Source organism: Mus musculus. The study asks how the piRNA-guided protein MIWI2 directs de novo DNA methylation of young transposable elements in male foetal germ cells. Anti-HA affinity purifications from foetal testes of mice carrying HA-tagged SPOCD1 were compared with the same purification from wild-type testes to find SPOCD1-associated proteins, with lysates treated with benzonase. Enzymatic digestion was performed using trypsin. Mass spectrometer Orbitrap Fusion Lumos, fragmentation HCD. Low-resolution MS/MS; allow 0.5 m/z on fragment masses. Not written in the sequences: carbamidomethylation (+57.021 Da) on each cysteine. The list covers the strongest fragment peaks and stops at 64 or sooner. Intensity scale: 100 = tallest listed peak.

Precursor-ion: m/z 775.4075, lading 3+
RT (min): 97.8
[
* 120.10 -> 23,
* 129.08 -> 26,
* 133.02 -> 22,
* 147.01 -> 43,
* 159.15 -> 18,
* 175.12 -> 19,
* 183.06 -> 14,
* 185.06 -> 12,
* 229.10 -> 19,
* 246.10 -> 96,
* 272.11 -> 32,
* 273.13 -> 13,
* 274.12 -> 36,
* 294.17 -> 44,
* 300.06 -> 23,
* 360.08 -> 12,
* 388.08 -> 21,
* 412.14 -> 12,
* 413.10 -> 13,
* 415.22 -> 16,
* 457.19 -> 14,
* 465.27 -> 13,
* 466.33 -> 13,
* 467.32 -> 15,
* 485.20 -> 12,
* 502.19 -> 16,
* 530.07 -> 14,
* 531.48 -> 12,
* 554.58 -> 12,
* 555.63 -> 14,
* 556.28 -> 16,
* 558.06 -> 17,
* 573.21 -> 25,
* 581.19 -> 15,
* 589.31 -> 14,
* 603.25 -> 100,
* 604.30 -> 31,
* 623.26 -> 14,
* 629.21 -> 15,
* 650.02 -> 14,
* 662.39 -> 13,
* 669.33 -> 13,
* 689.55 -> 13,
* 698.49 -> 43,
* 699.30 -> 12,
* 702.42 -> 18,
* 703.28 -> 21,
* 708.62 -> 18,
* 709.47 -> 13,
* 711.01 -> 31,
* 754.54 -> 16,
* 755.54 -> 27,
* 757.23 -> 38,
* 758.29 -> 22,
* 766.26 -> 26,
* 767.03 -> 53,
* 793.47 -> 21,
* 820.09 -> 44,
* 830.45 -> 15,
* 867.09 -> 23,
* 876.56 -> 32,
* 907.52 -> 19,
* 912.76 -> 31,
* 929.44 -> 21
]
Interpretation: CLNNAIENPALNAVKVPPDFK
Estimated probability: 99%
Also possible: none
Modified residues: only the fixed ones | Precursor error: +0.5 ppm | Bonds covered: 13 of 20 | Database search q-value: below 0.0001 | Protein: Band 4.1-like protein 5 (Epb41l5, Q8BGS1) | Organism: Mus musculus | Measured neutral mass: 2323.201 Da | Residues the ladder does not order: C1-L2, N8-P9, A10-L11, N12-V14, P17-D19
Identified fragments:
120.10 imm F
129.08 y(1)-H2O
133.02 a(1)
147.01 y(1)
246.10 a(2)
274.12 b(2)
294.17 y(2)
360.08 a(3)
388.08 b(3)
465.27 y(8)²⁺ or b(8)²⁺
502.19 b(4)
558.06 y(10)²⁺
573.21 b(5)
603.25 y(5)
604.30 y(5) 13C
650.02 y(12)²⁺
698.49 y(13)²⁺ or b(13)²⁺
702.42 y(6)
755.54 y(14)²⁺
820.09 y(15)²⁺
830.45 y(7)
876.56 y(16)²⁺
929.44 y(8) or b(8)